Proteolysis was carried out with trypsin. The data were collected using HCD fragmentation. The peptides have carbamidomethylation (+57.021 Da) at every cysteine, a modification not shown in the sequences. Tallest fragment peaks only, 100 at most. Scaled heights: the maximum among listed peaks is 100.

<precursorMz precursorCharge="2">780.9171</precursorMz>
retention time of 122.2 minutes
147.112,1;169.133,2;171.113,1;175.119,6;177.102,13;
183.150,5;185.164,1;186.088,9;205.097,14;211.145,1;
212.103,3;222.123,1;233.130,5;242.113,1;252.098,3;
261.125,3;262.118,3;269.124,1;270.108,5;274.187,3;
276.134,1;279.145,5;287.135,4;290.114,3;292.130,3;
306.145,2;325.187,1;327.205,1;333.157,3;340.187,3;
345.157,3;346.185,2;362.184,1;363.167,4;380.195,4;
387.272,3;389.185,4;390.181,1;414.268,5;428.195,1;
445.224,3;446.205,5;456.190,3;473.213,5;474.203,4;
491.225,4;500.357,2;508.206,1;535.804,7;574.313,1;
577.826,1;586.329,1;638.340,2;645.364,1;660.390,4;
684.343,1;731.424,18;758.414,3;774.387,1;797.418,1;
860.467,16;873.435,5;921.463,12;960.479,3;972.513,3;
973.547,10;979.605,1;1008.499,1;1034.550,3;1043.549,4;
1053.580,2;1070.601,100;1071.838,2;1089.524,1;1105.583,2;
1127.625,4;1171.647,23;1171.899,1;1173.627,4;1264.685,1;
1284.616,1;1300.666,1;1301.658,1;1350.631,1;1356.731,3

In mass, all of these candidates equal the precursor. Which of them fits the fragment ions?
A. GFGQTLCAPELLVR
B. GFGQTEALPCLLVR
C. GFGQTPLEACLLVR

GFGQTPLEACLLVR (C). The number of matched b and y ions is 13 for A, 14 for B and 17 for C.

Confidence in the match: 99%
Peak labels:
175.119 y1
177.102 a2
183.150 int(PL-CO)
186.088 int(GQ)
205.097 b2
211.145 int(PL)
262.118 b3
269.124 int(GQT-H2O)
274.187 y2
287.135 int(GQT)
333.157 int(FGQ)
340.187 int(PLE)
345.157 int(ACL)
362.184 a4
387.272 y3
390.181 b4
473.213 b5-H2O
474.203 b5-NH3
491.225 b5
500.357 y4
535.804 y9²⁺
586.329 y10²⁺
660.390 y5
684.343 int(PLEACL)
731.424 y6
860.467 y7
973.547 y8
1053.580 y9-NH3
1070.601 y9
1171.647 y10
1356.731 y12
Likely co-fragmented peptide: LVNFEWEAIENAK [z=2] - y1 147.112, b3 327.205, y8 960.479, y9 1089.524, y11 1350.631